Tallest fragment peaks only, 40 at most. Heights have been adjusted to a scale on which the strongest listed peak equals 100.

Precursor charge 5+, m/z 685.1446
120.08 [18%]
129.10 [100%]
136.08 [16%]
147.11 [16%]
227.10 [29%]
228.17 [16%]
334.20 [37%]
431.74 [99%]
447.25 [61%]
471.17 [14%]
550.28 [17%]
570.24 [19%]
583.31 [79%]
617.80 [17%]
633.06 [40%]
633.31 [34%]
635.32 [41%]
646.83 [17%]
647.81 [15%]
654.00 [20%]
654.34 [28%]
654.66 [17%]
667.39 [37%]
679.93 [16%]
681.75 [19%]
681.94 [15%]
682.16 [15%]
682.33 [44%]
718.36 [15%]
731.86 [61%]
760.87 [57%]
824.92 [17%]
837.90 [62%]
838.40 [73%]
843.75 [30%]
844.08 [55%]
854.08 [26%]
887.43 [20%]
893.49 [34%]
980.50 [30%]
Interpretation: GPLRKDPEPEDEVPDVKLDWEDVKTAQGMK
Certainty: 90%
Formula: C149H237N39O51S
Monoisotopic mass: 3420.6871 Da
Share of listed intensity explained: 84%
Source protein: Small ribosomal subunit protein uS5m (MRPS5, P82675)
Neutral mass: 3420.687 Da
Order taken from the database: G1-D6, P7-E8, P9-D11, P14-D15, L18-D19, W20-D22, V23-K24, T25-M29
Peak labels: 129.10 = y1-H2O | 147.11 = y1 | 227.10 = PE internal | 228.17 = VK internal | 334.20 = b6^2+ | 431.74 = y8^2+ | 447.25 = b8^2+ | 471.17 = EPED internal | 550.28 = y14^3+ | 570.24 = PEDEV internal | 583.31 = y15^3+ | 617.80 = b11^2+ | 635.32 = y6 | 646.83 = y11^2+ | 654.00 = y17^3+ | 667.39 = b6 | 681.75 = p-NH3^5+ | 681.94 = p-NH3^5+ isotope | 682.33 = b12^2+ | 731.86 = b13^2+ | 760.87 = y13^2+ | 824.92 = y14^2+ | 837.90 = b15^2+ | 838.40 = b15^2+ isotope | 843.75 = y22^3+ | 844.08 = y22^3+ isotope | 854.08 = b22^3+ | 887.43 = b16^2+ | 893.49 = b8 | 980.50 = y17^2+

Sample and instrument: The sample was sourced from Homo sapiens. The sample: strain: HEK293T; medium: DMEM with 10% fetal calf serum and 2 mM glutamine; method: Q Exactive, HCD, label-free. The protease here was trypsin. Dissociation method: HCD.